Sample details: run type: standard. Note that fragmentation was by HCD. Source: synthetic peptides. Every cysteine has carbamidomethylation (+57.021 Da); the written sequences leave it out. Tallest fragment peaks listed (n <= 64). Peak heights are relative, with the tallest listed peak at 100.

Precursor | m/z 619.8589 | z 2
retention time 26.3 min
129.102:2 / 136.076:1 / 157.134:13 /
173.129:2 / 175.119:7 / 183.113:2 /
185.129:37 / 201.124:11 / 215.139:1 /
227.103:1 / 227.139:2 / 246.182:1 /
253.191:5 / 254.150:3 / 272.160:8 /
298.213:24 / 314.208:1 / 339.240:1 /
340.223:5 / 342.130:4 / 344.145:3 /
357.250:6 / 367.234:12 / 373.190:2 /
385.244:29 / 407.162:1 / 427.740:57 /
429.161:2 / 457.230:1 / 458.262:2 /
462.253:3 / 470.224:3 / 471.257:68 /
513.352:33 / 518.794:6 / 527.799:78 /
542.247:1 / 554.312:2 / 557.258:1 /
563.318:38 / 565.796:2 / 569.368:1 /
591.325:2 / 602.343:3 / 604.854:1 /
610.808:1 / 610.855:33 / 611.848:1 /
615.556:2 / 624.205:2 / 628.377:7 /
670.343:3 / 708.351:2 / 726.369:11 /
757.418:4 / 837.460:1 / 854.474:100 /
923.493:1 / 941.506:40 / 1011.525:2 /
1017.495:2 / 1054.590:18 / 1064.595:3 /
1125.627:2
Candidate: LALSPEDKPIR [99%]
Modified residues: none
Precursor error: +0.2 ppm
Explained intensity: 71%
Backbone bonds with an ion: 8 of 10
Peak annotations: y(1) = 175.119; y(4) = 513.352; y(5) = 628.377; y(6) = 757.418; y(8) = 941.506; y(8)^2 = 471.257; y(9) = 1054.590; y(9)^2 = 527.799; y(10) = 1125.627; y(10)^2 = 563.318; b(2) = 185.129; b(3) = 298.213; b(4) = 385.244; b(7) = 726.369; b(10) = 1064.595; y(8)-H2O = 923.493; y(8)-H2O^2 = 462.253; y(9)-H2O^2 = 518.794; y(10)-H2O^2 = 554.312; b(4)-H2O = 367.234; b(7)-H2O = 708.351; a(2) = 157.134; a(4) = 357.250; precursor-H2O^2 = 610.855; internal-LS-CO = 173.129; internal-LS-H2O = 183.113; internal-LS = 201.124; internal-PE = 227.103; internal-ALS-H2O = 254.150; internal-ALS = 272.160; internal-KPI = 339.240; internal-PED = 342.130; internal-SPED = 429.161; internal-PEDK = 470.224